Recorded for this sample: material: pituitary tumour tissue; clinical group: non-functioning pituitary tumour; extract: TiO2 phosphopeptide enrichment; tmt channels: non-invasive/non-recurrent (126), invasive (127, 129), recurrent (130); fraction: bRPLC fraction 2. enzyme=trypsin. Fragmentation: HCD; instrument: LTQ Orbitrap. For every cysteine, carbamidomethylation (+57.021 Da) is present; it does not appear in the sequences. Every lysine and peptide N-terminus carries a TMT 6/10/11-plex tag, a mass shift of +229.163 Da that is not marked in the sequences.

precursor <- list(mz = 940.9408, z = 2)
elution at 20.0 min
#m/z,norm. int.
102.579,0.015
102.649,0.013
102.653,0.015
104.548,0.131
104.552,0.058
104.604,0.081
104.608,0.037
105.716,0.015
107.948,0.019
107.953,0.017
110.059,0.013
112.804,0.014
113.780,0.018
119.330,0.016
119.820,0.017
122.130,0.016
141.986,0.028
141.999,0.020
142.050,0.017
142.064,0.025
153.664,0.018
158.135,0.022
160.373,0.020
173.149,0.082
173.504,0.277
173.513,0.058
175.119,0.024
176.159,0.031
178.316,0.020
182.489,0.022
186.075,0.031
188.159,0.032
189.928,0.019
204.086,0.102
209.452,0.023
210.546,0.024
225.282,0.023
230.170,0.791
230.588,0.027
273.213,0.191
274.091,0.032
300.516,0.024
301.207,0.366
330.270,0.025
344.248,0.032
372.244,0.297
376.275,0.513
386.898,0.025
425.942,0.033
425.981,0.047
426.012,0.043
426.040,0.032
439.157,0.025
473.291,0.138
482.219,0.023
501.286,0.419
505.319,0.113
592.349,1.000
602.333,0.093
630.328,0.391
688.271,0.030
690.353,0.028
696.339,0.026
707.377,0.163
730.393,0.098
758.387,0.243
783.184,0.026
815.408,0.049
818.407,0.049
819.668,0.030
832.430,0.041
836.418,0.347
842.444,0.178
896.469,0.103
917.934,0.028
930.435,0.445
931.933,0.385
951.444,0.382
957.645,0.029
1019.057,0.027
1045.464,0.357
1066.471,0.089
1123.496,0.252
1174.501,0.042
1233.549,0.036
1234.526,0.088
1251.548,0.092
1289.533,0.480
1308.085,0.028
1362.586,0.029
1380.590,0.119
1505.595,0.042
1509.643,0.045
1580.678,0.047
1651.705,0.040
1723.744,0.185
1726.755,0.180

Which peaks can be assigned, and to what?
376.275,y1
505.319,y2
592.349,y3
707.377,y4
836.418,y5
951.444,y6
1066.471,y7
1123.496,y8
1251.548,y9
1380.590,y10
1509.643,y11
1580.678,y12
301.207,b1
372.244,b2
501.286,b3
630.328,b4
758.387,b5
815.408,b6
930.435,b7
1045.464,b8
1174.501,b9
1289.533,b10
1505.595,b12
690.353,y4-NH3
818.407,y5-H2O
1233.549,y9-H2O
1234.526,y9-NH3
1362.586,y10-H2O
273.213,a1
344.248,a2
473.291,a3
602.333,a4
730.393,a5
931.933,p-H2O²⁺
230.170,intact tag

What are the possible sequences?
AAEEQGDDQ[+0.9840]DSEK
Posterior probability: 99%

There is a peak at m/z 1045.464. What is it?
It is b8 at m/z 1045.464: the first 8 residues (AAEEQGDD), charge 1+.

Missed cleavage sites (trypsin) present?
It has none.